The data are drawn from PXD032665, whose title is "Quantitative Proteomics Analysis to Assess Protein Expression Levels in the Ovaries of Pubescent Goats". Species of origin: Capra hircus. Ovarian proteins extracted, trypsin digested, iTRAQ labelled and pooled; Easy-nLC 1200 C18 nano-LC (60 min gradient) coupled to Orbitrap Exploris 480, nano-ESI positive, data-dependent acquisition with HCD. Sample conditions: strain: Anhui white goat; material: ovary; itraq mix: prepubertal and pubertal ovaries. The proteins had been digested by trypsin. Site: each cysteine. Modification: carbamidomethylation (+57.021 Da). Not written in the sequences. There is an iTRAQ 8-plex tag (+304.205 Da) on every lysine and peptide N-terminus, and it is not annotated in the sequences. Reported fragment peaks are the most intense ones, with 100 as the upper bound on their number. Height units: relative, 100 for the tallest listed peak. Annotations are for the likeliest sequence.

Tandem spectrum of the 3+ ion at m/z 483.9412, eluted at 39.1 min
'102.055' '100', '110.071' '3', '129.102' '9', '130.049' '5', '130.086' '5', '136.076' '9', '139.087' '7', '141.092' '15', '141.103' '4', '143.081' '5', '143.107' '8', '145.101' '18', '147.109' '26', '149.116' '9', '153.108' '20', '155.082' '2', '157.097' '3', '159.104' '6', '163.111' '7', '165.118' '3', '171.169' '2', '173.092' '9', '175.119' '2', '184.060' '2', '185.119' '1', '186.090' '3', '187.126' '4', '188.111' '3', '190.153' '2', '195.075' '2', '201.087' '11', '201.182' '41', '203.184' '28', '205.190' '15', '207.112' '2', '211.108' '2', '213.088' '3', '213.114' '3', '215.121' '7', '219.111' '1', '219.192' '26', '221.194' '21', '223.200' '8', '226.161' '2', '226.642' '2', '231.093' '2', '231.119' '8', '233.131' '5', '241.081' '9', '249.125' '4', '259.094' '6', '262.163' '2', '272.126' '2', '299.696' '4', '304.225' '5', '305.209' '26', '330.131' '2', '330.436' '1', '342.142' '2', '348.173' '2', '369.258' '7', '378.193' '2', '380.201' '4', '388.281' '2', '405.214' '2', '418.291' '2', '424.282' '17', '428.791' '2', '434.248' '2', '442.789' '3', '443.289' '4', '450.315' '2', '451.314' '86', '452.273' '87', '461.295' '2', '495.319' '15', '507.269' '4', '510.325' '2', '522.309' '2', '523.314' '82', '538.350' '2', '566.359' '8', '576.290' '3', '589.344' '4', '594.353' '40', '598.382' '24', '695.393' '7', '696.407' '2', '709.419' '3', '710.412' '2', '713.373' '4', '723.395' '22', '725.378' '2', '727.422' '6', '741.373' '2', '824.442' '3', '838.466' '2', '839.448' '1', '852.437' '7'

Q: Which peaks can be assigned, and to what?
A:
m/z 102.055: imm(E)
m/z 452.273: b1
m/z 451.314: y1
m/z 523.314: b2
m/z 594.353: b3
m/z 305.209: cleaved tag
m/z 598.382: y2
m/z 723.395: b4
m/z 424.282: a1
m/z 495.319: a2
m/z 566.359: a3
m/z 852.437: b5
m/z 727.422: y3
m/z 299.696: y2 2+
m/z 709.419: y3-H2O
m/z 824.442: a5
m/z 226.161: y1 2+
m/z 838.466: y4-H2O
m/z 839.448: y4-NH3

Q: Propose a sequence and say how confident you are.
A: FAAEEFK (0.98)

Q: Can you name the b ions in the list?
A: b1, b2, b3, b4 and b5.

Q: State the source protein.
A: Ubiquitin-fold modifier 1 (UFM1, A0A8C2RB95), residues 172 to 178 (other genes whose proteins hold it: 2).